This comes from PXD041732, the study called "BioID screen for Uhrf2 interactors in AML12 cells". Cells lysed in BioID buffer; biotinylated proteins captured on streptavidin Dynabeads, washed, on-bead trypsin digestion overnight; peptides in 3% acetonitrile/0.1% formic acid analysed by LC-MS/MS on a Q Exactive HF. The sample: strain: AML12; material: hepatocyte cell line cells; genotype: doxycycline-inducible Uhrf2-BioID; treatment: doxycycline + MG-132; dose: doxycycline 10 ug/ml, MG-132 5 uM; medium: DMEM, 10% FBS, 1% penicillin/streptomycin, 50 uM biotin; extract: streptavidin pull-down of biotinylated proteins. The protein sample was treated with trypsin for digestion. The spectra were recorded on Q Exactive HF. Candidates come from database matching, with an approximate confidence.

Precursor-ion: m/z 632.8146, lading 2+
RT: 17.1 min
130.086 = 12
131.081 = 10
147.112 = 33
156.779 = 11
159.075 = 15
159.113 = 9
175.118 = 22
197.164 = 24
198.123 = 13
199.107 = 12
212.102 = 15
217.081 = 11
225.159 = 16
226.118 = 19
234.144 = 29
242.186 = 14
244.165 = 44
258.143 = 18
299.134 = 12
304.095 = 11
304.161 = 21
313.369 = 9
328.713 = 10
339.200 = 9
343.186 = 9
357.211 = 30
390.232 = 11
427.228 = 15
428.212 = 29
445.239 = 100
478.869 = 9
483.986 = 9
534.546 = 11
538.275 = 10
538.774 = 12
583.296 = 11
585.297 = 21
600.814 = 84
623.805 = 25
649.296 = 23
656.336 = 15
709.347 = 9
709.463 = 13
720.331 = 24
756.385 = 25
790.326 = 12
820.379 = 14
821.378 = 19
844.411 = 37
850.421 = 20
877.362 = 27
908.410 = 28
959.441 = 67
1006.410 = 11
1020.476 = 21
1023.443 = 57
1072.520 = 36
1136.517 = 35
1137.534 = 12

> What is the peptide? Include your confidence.
KLDSTAGM[Oxidation]PNSK (prob. 99%)

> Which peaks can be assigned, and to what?
445.239: y4; 600.814: precursor-CH4SO++; 959.441: y10-CH4SO; 1023.443: y10; 844.411: y9-CH4SO; 1072.520: y11-CH4SO; 1136.517: y11; 147.112: y1; 357.211: b3; 234.144: y2; 428.212: y4-NH3; 908.410: y9; 756.385: b8-CH4SO; 623.805: precursor-H2O++; 720.331: y7; 649.296: y6; 585.297: y6-CH4SO; 821.378: y8; 225.159: b2-NH3; 427.228: y4-H2O; 656.336: y7-CH4SO; 212.102: int. PN; 820.379: b8; 242.186: b2; 299.134: int. PNS; 130.086: y1-NH3; 1006.410: y10-NH3; 339.200: b3-H2O